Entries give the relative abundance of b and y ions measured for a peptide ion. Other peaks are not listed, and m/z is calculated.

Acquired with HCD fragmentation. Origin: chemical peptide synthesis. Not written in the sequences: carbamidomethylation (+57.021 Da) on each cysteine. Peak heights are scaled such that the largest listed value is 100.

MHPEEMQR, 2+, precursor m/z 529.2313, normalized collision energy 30
175.119 1 y1
269.107 61 b2
395.182 6 y6++
434.218 2 y3
463.711 8 y7++
563.261 4 y4
692.303 2 y5
789.356 100 y6
926.415 1 y7

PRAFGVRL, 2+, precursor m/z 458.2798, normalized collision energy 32
132.102 26 y1
254.161 41 b2
325.198 4 b3
392.732 48 b7++
409.753 26 y7++
444.293 15 y4
472.267 11 b4
529.288 48 b5
591.361 30 y5
628.357 63 b6
662.398 100 y6

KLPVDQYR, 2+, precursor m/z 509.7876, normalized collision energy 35
175.119 5 y1
242.186 7 b2
338.182 1 y2
389.198 34 y6++
445.740 1 y7++
466.241 16 y3
581.268 21 y4
680.336 15 y5
777.389 100 y6
890.473 9 y7

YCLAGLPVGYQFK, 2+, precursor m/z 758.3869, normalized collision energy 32
147.113 3 y1
294.181 9 y2
324.101 91 b2
419.727 2 y7++
422.240 16 y3
437.185 27 b3
508.222 4 b4
565.244 6 b5
585.303 8 y4
642.325 27 y5
678.328 3 b6
741.393 4 y6
838.446 100 y7
951.530 8 y8
1008.551 27 y9
1079.588 26 y10
1192.672 19 y11

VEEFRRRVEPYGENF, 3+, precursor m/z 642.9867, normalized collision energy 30
166.086 75 y1
280.129 25 y2
601.325 50 b9++
726.309 17 y6
731.383 8 b11++
759.894 33 b12++
824.416 100 b13++
881.437 92 b14++

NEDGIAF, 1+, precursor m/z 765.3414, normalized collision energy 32
166.086 10 y1
237.123 16 y2
244.093 62 b2
359.120 23 b3
416.141 100 b4
529.225 13 b5